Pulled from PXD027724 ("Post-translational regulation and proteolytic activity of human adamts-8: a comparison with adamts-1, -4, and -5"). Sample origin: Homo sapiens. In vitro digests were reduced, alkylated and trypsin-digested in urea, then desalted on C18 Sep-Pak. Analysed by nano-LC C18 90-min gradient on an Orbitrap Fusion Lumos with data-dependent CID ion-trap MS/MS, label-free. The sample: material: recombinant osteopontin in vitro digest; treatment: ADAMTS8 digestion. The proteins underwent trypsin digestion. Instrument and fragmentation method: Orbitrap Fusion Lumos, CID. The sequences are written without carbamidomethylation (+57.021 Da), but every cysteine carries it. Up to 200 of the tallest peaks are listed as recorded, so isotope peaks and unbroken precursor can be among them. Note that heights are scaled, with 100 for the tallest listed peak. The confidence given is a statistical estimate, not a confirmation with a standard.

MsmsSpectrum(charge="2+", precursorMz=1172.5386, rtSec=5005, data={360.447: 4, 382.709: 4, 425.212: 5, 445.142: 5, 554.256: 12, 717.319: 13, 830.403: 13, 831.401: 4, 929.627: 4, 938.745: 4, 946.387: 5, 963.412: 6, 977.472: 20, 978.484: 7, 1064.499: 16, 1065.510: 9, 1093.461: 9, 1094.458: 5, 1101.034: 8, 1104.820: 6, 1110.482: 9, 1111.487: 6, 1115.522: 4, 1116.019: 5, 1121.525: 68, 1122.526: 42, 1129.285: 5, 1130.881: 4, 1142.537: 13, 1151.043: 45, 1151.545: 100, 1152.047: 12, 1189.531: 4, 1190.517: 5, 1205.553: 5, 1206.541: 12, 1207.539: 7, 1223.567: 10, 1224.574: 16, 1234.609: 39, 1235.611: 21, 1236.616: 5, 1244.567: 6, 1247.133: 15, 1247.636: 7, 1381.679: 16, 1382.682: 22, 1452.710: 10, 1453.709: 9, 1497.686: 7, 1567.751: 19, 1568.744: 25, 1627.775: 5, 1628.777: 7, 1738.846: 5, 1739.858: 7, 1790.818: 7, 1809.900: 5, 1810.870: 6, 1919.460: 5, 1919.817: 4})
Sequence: NYQEAK(carb)DAFLGSFLYEYSR
Confidence: 0.90
Modifications: carbamylation on K6 | Calculated mass: 2343.0808 Da | Error: -7.7 ppm | Matched intensity: 63% | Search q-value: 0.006 | Protein: Albumin (ALB, P02769) | Position in protein: 341-359 | Organism: Bos taurus | Observed mass: 2343.063 Da | Order not shown by the fragments: Y2-A5, Y17-R19
Fragment matches: 1121.525 y9+ | 1122.526 y9+ isotope | 1234.609 y10+ | 1568.744 y13+ isotope | 1382.682 y11+ isotope | 1235.611 y10+ isotope | 977.472 y7+ | 1567.751 y13+ | 1381.679 y11+ | 1064.499 y8+ | 830.403 y6+ | 717.319 y5+ | 1206.541 b10-NH3+ | 554.256 y4+ | 1223.567 b10+ | 1452.710 y12+ | 1453.709 y12+ isotope | 1110.482 b9+ | 1093.461 b9-NH3+ | 1065.510 y8+ isotope | 1739.858 y14+ isotope | 1790.818 b15+ | 1628.777 b14+ isotope | 1207.539 b10-NH3+ isotope | 978.484 y7+ isotope | 1111.487 b9+ isotope | 963.412 b8+ | 1738.846 y14+ | 946.387 b8-NH3+ | 1116.019 y18++ isotope | 1627.775 b14+ | 1205.553 b10-H2O+ | 1094.458 b9-NH3+ isotope | 1236.616 y10+ 2nd isotope | 425.212 y3+ | 831.401 y6+ isotope | 1115.522 y18++